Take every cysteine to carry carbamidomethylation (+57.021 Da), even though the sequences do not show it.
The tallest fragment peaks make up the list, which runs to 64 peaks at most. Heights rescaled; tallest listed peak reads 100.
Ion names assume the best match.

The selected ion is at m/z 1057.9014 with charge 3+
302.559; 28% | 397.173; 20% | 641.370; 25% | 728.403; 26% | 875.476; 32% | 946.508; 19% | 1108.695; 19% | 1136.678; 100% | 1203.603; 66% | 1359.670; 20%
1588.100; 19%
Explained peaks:
641.370,y6+
728.403,y7+ +S
875.476,y8+ +F
946.508,y9+ +A
1203.603,y12+ +AAD
1136.678,b11+
Hits:
  QAIGRGDLIVIPTDTVYGVAADAFSPAAVQR (about even, 60%)

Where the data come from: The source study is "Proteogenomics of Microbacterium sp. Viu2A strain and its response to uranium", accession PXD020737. Taxon: Microbacterium sp. Digested with trypsin. Source instrument: Q Exactive HF.